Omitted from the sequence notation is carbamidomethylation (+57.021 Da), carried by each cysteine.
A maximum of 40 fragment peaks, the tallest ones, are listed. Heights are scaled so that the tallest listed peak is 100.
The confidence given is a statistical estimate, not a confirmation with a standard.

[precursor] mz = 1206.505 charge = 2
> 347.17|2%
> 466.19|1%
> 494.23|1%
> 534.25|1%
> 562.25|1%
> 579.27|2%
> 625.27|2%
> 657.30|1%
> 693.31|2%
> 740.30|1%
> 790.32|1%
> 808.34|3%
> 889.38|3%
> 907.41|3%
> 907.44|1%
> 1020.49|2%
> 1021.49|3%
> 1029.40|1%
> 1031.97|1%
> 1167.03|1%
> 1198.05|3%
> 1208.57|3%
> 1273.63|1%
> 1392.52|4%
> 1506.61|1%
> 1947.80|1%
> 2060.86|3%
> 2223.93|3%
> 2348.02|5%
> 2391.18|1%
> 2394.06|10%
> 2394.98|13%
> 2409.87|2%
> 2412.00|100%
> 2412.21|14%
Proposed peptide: TSYNLNDVLSEM(ox)GMTDMFGDR
Conf.: probable
Calculated monoisotopic mass: 2411.0079 Da; Matched intensity: 70%; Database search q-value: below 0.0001; Measured neutral mass: 2410.995 Da; Order taken from the database: T1-S2, S10-M12, G13-T15, G19-R21
Labelled peaks:
> 347.17|2% [y3]
> 466.19|1% [b4]
> 494.23|1% [y4]
> 534.25|1% [n/a]
> 562.25|1% [b5-NH3]
> 579.27|2% [b5]
> 625.27|2% [y5]
> 657.30|1% [n/a]
> 693.31|2% [b6]
> 740.30|1% [y6]
> 790.32|1% [b7-H2O]
> 808.34|3% [b7]
> 889.38|3% [b8-H2O]
> 907.41|3% [b8]
> 907.44|1% [n/a]
> 1020.49|2% [b9]
> 1021.49|3% [b9 isotope]
> 1029.40|1% [y9]
> 1031.97|1% [n/a]
> 1167.03|1% [n/a]
> 1198.05|3% [n/a]
> 1208.57|3% [n/a]
> 1273.63|1% [n/a]
> 1392.52|4% [y12]
> 1506.61|1% [n/a]
> 1947.80|1% [n/a]
> 2060.86|3% [y18]
> 2223.93|3% [y19]
> 2348.02|5% [n/a]
> 2391.18|1% [n/a]
> 2394.06|10% [n/a]
> 2394.98|13% [n/a]
> 2409.87|2% [n/a]
> 2412.00|100% [precursor]
> 2412.21|14% [n/a]

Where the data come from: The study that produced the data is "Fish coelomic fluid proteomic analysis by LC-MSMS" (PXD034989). Digestion protease: trypsin. Analysis was carried out on timsTOF Pro.